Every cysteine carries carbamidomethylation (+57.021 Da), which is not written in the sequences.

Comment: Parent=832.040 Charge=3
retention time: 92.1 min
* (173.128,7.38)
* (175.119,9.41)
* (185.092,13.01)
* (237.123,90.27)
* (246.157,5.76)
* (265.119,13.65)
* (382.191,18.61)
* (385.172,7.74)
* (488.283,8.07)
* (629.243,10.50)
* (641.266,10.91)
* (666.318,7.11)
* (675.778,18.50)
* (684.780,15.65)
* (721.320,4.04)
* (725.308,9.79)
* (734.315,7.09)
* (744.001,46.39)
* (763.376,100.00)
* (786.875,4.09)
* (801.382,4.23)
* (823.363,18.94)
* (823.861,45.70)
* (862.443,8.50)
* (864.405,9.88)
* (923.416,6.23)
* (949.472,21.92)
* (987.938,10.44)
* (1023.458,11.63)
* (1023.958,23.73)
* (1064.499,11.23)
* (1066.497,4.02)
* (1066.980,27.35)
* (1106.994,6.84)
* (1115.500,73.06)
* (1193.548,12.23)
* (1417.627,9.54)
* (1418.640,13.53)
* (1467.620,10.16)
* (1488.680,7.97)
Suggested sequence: TYPSAEEDLASHEDSVPSAMTTR (secure)
Modifications: none | Formula: C103H160N28O42S | Protein's organism: Homo sapiens | Neutral mass: 2493.098 Da | Residues whose order the peaks leave open: T1-Y2, E7-D8, S11-H12, S18-T22
Annotated peaks:
ion	m/z
y1	175.119
y6	666.318
y7	763.376
y7++	382.191
y8	862.443
y9	949.472
y10	1064.499
y11	1193.548
y13	1417.627
y14	1488.680
y15++	801.382
y17++	923.416
y18++	987.938
y19++	1023.458
y20++	1066.980
y21++	1115.500
y21+++	744.001
b2	265.119
y21-NH3++	1106.994
a2	237.123
int. PS	185.092
int. PSAE	385.172
int. PSAEED	629.243
y19++ 13C	1023.958
y13 13C	1418.640

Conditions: In terms of species, the sample is from Homo sapiens. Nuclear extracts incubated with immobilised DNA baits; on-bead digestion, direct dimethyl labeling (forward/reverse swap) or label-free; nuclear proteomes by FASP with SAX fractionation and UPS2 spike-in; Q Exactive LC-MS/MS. Fragmentation method: HCD.